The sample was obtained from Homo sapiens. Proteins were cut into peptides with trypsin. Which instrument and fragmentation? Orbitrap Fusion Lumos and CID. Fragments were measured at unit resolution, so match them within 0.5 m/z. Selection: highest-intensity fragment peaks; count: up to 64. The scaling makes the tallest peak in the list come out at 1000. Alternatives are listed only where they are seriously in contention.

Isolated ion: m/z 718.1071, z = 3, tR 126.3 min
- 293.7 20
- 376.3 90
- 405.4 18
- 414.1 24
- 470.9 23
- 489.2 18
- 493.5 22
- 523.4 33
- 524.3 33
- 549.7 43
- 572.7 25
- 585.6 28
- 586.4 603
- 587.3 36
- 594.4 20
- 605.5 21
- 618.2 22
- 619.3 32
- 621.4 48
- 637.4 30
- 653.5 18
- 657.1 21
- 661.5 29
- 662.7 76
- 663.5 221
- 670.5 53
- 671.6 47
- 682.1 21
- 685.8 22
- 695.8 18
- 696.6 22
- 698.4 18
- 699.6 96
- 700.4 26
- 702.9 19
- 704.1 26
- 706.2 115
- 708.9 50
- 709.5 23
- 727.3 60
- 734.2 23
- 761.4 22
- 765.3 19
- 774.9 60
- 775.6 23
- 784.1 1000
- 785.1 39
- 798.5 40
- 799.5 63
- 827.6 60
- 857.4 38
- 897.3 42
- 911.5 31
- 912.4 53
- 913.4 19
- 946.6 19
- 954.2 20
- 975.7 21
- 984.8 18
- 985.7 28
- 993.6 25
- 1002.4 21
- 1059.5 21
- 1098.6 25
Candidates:
  [+229.1629]-TTPSLQQLNLQLPLK[+229.1629]	near certain, 99%
Modifications: a TMT 6/10/11-plex tag on the N-terminus and a TMT 6/10/11-plex tag on K15; Formula: C92[13C]8H172N22[15N]2O27; Calculated monoisotopic mass: 2151.3033 Da; Precursor mass error: -1.8 ppm; Intensity explained: 56%; Cleavages seen: 7 of 14; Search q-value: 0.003; Source protein: Hepatocyte growth factor receptor (MET, P08581); Species: Homo sapiens; Termini: one end was not made by the enzyme; Order not fixed by the main ion series: T2-Q6, Q7-L8, N9-L10, P13-L14
Interpreted peaks:
mz,ion
376.3,y1
586.4,y3
587.3,y3 isotope
663.5,b10^2
699.6,y4
784.1,b12^2
827.6,y5
857.4,b6
911.5,y14^2
1098.6,b8